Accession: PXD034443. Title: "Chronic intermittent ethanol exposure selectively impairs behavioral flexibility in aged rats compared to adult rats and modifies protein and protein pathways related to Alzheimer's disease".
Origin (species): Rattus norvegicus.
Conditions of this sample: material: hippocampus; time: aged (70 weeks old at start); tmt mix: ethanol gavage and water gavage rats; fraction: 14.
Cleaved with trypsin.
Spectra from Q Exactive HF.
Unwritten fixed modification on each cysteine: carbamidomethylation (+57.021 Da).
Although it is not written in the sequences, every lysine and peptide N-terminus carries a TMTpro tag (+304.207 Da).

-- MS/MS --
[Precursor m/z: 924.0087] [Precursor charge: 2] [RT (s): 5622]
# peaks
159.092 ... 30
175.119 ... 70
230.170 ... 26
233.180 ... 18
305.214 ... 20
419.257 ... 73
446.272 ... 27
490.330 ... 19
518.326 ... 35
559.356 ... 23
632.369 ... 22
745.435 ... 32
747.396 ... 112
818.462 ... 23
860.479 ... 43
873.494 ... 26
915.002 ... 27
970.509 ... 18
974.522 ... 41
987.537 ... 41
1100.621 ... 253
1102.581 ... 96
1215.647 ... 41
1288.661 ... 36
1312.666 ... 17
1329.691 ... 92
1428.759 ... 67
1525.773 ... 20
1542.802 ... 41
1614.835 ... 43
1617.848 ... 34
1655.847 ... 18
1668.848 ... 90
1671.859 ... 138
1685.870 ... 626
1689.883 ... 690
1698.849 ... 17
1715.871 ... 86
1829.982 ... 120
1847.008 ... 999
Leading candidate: NVNDLNQWLSALR
Reliability: firm, 99%
Close rivals: -
Formula: C75[13C]7H132N22[15N]2O24
Monoisotopic mass: 1846.0022 Da
Matched intensity: 53%
Cleavages seen: 10 of 12
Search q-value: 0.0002
Source protein: RAS protein activator like 1 (Rasal1, D3ZHY9)
Location: 656-668
Species: Rattus norvegicus
Neutral mass: 1846.003 Da
Residues whose order the peaks leave open: S10-L12
Matched peaks: 175.119 y(1), 446.272 y(4), 559.356 y(5), 745.435 y(6), 873.494 y(7), 987.537 y(8), 1100.621 y(9), 1215.647 y(10), 1329.691 y(11), 1428.759 y(12), 419.257 b(1), 518.326 b(2), 632.369 b(3), 747.396 b(4), 860.479 b(5), 974.522 b(6), 1102.581 b(7), 1288.661 b(8), 970.509 y(8)-17, 1312.666 y(11)-17, 490.330 a(2), 915.002 p-18^2+, 1847.008 p, 159.092 W immonium, 305.214 tag ion